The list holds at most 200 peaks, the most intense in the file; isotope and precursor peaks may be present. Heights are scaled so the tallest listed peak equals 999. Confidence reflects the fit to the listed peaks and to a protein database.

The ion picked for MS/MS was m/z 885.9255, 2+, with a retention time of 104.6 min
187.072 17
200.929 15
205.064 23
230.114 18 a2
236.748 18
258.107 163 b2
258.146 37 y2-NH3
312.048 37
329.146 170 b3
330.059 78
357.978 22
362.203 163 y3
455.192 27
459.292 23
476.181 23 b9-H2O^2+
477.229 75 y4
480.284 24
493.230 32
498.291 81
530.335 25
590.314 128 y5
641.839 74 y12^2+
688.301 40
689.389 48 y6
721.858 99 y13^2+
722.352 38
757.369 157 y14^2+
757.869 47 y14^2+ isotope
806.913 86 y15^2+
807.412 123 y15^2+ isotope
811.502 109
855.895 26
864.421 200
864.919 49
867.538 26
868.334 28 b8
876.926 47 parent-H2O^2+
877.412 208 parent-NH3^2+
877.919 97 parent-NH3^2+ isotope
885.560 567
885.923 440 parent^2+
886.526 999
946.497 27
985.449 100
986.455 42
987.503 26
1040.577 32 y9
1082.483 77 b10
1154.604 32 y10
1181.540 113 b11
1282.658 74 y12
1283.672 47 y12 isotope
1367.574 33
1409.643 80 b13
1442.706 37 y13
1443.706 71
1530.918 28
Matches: {"[Carbamyl]-DVAC[Carbamidomethyl]GANHTLVLDSQK": "firm, 99%"}
Modified residues: carbamylation on the N-terminus and carbamidomethylation on C4
Mass error: -0.1 ppm
Cleavages seen: 11 of 15
From protein: Protein RCC2 (RCC2, Q9P258)
Stretches of unproven order: G5-A6, T9-L10, S14-K16

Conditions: Origin (species): Homo sapiens. The sample: material: cell lysate tryptic digest; method: 1D RP UHPLC-MS/MS, 360 min gradient. The peptides come from proteins digested with trypsin. Fragmentation used: HCD.